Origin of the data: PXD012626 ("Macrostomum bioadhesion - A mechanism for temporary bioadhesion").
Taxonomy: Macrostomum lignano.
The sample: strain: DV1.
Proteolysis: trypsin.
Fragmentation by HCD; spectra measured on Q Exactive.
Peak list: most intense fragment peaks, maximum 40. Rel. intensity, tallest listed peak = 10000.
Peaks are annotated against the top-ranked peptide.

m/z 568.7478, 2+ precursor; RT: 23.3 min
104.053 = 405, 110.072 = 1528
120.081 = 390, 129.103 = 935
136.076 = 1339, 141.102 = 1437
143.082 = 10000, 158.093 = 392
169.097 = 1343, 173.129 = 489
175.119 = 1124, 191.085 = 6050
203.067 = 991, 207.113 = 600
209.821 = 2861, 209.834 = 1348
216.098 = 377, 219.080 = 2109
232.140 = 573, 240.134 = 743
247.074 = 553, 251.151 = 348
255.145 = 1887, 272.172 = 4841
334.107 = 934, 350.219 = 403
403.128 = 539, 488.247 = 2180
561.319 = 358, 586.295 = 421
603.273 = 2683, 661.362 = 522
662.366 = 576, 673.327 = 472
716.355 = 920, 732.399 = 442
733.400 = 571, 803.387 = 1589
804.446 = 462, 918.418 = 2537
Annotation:
y1: 175.12
y2: 272.17
y4: 488.25
y5: 603.27
y6: 716.36
y7: 803.39
y8: 918.42
b2: 219.08
b3: 334.11
y1-NH3: 158.09
y2-NH3: 255.15
b4-H2O: 403.13
a2: 191.09
int DS: 203.07
int MD: 247.07
imm. M: 104.05
Interpretation: SMDSIDSEPR, very strong, 99%
Calculated monoisotopic mass: 1135.4816 Da | Cleavages seen: 7 of 9 | Neutral mass: 1135.481 Da | Cleavage: one end was not made by the enzyme